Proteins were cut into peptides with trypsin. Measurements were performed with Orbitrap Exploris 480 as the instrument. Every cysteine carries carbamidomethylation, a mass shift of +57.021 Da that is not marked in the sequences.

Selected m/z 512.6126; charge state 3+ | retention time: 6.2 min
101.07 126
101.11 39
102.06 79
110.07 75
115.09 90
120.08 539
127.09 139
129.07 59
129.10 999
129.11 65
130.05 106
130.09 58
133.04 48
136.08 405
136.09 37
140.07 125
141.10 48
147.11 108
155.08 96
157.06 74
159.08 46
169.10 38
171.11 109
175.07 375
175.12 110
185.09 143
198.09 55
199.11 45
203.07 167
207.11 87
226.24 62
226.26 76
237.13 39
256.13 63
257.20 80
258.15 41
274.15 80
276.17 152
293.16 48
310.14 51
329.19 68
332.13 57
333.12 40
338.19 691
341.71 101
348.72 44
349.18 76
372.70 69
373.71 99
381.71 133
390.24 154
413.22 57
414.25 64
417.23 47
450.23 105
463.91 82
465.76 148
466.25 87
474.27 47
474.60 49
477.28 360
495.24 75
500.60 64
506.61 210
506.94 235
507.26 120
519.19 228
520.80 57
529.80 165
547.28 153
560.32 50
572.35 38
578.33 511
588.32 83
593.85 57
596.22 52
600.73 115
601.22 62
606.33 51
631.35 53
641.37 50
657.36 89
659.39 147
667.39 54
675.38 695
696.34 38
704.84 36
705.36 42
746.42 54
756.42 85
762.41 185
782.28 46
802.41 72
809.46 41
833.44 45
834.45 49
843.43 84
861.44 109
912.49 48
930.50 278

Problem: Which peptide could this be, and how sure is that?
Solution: DSFKKPASPTSSRK (99%)

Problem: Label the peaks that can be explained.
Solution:
147.11 → y1
390.24 → y3
477.28 → y4
578.33 → y5
675.38 → y6
338.19 → y6(2+)
762.41 → y7
381.71 → y7(2+)
833.44 → y8
417.23 → y8(2+)
930.50 → y9
465.76 → y9(2+)
529.80 → y10(2+)
593.85 → y11(2+)
667.39 → y12(2+)
474.27 → y13(3+)
203.07 → b2
606.33 → b5
861.44 → b8
129.10 → y1-H2O
130.09 → y1-NH3
560.32 → y5-H2O
657.36 → y6-H2O
329.19 → y6-H2O(2+)
372.70 → y7-H2O(2+)
912.49 → y9-H2O
520.80 → y10-H2O(2+)
332.13 → b3-H2O
588.32 → b5-H2O
756.42 → b7-H2O
843.43 → b8-H2O
175.07 → a2
506.61 → precursor-H2O(3+)
506.94 → precursor-NH3(3+)
141.10 → PA-CO internal
159.08 → AS internal
169.10 → PA internal
171.11 → PT-CO internal
185.09 → SP internal
199.11 → PT internal
256.13 → PAS internal
257.20 → KK internal
276.17 → FK internal
101.11 → imm. K
120.08 → imm. F
129.11 → imm. R
474.60 → y13(3+)+i